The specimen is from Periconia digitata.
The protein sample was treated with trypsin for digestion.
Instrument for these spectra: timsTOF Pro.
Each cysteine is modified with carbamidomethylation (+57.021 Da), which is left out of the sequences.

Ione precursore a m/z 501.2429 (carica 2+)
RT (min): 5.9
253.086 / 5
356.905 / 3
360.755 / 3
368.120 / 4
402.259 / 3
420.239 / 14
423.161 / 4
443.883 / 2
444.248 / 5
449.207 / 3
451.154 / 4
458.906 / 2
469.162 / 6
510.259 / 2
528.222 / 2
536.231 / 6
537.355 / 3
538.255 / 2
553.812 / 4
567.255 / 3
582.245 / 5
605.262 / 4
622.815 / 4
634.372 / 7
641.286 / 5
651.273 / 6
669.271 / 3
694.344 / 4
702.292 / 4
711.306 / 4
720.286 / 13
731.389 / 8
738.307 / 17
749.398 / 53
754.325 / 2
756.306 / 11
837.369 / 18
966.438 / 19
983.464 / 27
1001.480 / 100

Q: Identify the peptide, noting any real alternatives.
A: {"DHDTLSSVK": 0.99}

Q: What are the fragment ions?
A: b(2) (253.09), b(3) (368.12), y(4) (420.24), b(4)-H2O (451.15), b(4) (469.16), b(5) (582.25), y(6) (634.37), a(6) (641.29), b(6)-H2O (651.27), b(6) (669.27), y(7)-H2O (731.39), b(7)-H2O (738.31), y(7) (749.40), b(7) (756.31), b(8)-H2O (837.37), parent (1001.48)

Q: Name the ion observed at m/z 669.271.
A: Ion b(6) is the peak at m/z 669.271: the first 6 residues (DHDTLS), charge 1+.

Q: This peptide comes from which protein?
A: Deubiquitination-protection protein dph1 (PDIGIT_LOCUS12926, A0A9W4USX6), residues 67 to 75.